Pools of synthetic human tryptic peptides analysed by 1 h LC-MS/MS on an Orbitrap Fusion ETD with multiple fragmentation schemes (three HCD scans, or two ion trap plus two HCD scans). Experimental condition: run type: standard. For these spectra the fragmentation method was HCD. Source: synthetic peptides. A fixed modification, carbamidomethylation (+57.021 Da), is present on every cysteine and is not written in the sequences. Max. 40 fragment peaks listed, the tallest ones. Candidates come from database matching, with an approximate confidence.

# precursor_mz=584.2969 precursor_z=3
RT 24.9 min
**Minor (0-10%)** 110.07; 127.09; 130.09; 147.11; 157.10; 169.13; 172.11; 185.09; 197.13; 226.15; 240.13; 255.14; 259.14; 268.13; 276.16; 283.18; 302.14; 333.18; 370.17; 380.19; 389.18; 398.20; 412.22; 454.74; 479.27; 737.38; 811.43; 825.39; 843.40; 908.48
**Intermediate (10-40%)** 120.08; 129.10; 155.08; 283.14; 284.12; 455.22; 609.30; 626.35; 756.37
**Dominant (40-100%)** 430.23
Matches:
1) GPKGDPGFSPGQPVPGEK 98%
Modifications: none | Chemical formula: C78H119N21O25 | Mass error: +0.2 ppm | Explained intensity: 89% | Precursor neutral mass: 1749.869 Da
Peak identities: 147.11 = y1 | 276.16 = y2 | 333.18 = y3 | 430.23 = y4 | 626.35 = y6 | 811.43 = y8 | 908.48 = y9 | 454.74 = y9^2 | 155.08 = b2 | 283.18 = b3 | 455.22 = b5 | 609.30 = b7 | 756.37 = b8 | 843.40 = b9 | 129.10 = y1-H2O | 130.09 = y1-NH3 | 412.22 = y4-H2O | 737.38 = y7-NH3 | 268.13 = b6-NH3^2 | 825.39 = b9-H2O | 127.09 = a2 | 157.10 = int(SP-CO) | 169.13 = int(PV-CO) | 185.09 = int(SP) | 197.13 = int(PV) | 226.15 = int(PK) | 283.14 = int(PGQ) | 380.19 = int(PGQP) | 389.18 = int(PGFS) | 398.20 = int(PKGD) | 120.08 = Imm-F